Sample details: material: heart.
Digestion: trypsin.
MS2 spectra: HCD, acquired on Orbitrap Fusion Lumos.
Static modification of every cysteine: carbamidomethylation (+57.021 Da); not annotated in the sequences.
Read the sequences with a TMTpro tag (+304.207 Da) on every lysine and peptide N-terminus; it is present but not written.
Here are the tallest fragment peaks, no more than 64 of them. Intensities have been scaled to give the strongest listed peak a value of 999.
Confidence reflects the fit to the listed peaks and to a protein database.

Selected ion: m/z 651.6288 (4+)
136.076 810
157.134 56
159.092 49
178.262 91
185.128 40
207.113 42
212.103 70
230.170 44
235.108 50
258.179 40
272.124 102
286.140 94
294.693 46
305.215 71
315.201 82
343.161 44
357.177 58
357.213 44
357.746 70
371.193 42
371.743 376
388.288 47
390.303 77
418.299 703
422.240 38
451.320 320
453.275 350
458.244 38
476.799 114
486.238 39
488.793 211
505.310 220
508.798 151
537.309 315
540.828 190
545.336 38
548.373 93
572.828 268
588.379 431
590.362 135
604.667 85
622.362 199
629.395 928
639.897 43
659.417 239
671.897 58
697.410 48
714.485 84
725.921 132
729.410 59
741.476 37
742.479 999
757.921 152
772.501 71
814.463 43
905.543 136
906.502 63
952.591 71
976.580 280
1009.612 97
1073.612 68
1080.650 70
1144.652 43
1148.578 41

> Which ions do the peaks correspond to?
136.076 = imm. Y, 157.134 = internal-AI-CO, 185.128 = internal-AI, 207.113 = internal-YA-CO, 212.103 = internal-PN, 235.108 = internal-YA, 272.124 = internal-GDV, 286.140 = internal-IGD, 294.693 = y2²⁺, 305.215 = cleaved tag, 357.177 = internal-AIGD, 371.193 = internal-GDVV, 390.303 = a1, 418.299 = b1, 451.320 = y1, 476.799 = y6-CH4SO²⁺, 505.310 = y7-CH4SO²⁺, 508.798 = y6²⁺, 537.309 = y7²⁺, 540.828 = y8-CH4SO²⁺, 572.828 = y8²⁺, 588.379 = y2, 590.362 = y9-CH4SO²⁺, 622.362 = y9²⁺, 629.395 = b3, 639.897 = y10-CH4SO²⁺, 659.417 = y3, 671.897 = y10²⁺, 697.410 = y11-CH4SO²⁺, 714.485 = a4, 725.921 = y12-CH4SO²⁺, 729.410 = y11²⁺, 742.479 = b4, 757.921 = y12²⁺, 772.501 = y4, 814.463 = y13²⁺, 905.543 = b5, 952.591 = y6-CH4SO, 976.580 = b6, 1009.612 = y7-CH4SO, 1073.612 = y7, 1080.650 = y8-CH4SO, 1144.652 = y8

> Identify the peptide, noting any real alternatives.
IPNIYAIGDVVAGPM[Oxidation]LAHK
Confidence: 99%

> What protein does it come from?
Dihydrolipoyl dehydrogenase, mitochondrial (Dld, O08749), residues 347 to 365.

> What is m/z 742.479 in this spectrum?
m/z 742.479 is identified as b4, representing the first 4 residues (IPNI), charge 1+.

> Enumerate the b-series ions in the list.
b1, b3, b4, b5 and b6.

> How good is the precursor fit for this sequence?
We calculate m/z 651.6273, so the error is +2.3 ppm.